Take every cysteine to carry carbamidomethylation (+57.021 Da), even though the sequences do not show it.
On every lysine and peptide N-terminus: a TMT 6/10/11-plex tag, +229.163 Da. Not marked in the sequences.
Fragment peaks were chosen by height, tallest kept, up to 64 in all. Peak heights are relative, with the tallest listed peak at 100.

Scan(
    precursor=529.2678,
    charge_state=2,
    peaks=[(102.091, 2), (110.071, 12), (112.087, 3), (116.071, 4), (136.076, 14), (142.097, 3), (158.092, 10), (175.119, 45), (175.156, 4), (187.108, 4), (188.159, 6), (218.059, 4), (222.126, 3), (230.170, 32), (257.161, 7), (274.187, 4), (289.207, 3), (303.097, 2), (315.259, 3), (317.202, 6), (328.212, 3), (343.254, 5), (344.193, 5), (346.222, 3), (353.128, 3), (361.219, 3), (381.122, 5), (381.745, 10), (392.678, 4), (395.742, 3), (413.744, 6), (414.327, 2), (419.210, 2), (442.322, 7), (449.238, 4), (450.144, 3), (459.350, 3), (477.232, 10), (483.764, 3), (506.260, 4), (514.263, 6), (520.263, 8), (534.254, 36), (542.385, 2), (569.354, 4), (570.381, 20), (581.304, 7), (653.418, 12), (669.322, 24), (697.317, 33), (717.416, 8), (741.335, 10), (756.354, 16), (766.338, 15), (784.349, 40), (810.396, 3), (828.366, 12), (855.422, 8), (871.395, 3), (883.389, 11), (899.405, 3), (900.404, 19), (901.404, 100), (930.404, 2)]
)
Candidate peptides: {"SCGYSVR": "almost certain, 99%"}
Modified residues: only the fixed ones | Elemental formula: C41[13C]4H73N12[15N]O14S | Monoisotopic mass: 1056.5225 Da | Precursor mass error: -1.4 ppm | Bonds covered: 6 of 6 | Source protein: ATP-dependent RNA helicase A (Dhx9, O70133) | Taxon: Mus musculus
Ion assignments: 112.087 (imm. R-NH3) | 136.076 (imm. Y) | 158.092 (y1-NH3) | 175.119 (y1) | 230.170 (cleaved tag) | 257.161 (y2-NH3) | 274.187 (y2) | 289.207 (a1) | 317.202 (b1) | 344.193 (y3-NH3) | 361.219 (y3) | 381.122 (internal CGY) | 449.238 (a2) | 477.232 (b2) | 506.260 (a3) | 520.263 (precursor-H2O^2) | 534.254 (b3) | 581.304 (y5) | 669.322 (a4) | 697.317 (b4) | 741.335 (y6) | 756.354 (a5) | 766.338 (b5-H2O) | 784.349 (b5)

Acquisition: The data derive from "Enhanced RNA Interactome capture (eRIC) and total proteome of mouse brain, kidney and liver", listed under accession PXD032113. The sample analysed here came from Mus musculus. The sample was digested using trypsin. The spectra were recorded on Orbitrap Fusion Lumos.